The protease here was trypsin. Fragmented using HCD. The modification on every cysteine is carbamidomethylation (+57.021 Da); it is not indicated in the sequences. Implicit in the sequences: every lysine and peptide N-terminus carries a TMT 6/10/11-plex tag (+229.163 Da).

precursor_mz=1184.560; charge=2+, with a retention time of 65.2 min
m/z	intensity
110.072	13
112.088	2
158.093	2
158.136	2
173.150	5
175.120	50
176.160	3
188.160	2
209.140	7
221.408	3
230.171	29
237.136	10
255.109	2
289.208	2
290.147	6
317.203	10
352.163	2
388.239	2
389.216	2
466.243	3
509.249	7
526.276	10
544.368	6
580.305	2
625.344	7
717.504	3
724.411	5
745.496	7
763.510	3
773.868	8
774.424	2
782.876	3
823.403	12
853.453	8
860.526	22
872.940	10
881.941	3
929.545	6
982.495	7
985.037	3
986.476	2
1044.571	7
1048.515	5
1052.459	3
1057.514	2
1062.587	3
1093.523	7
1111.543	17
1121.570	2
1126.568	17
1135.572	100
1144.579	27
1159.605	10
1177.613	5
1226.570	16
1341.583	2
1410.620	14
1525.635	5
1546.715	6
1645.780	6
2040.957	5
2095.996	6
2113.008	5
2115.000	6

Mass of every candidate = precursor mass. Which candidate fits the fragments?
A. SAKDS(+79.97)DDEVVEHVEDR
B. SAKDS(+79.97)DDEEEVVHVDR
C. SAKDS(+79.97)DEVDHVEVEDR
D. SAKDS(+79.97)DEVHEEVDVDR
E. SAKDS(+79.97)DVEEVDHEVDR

Option B, SAKDS(+79.97)DDEEEVVHVDR.

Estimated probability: 99%
Annotation: 110.072 (immonium H), 112.088 (immonium R-NH3), 158.093 (y1-NH3), 175.120 (y1), 209.140 (int VH-CO), 230.171 (intact tag), 237.136 (int VH), 289.208 (a1), 290.147 (y2), 317.203 (b1), 352.163 (int HVD), 388.239 (b2), 389.216 (y3), 509.249 (y4-NH3), 526.276 (y4), 625.344 (y5), 717.504 (a3), 724.411 (y6), 745.496 (b3), 773.868 (b10-H3PO4^2+), 823.403 (b11-H3PO4^2+), 853.453 (y7), 860.526 (b4), 872.940 (b12-H3PO4^2+), 929.545 (b5-H3PO4), 982.495 (y8), 1044.571 (b6-H3PO4), 1048.515 (b15-H3PO4^2+), 1093.523 (y9-H2O), 1111.543 (y9), 1135.572 (precursor-H3PO4^2+), 1159.605 (b7-H3PO4), 1226.570 (y10), 1341.583 (y11), 1410.620 (y12-H3PO4), 1525.635 (y13-H3PO4), 1546.715 (b10-H3PO4)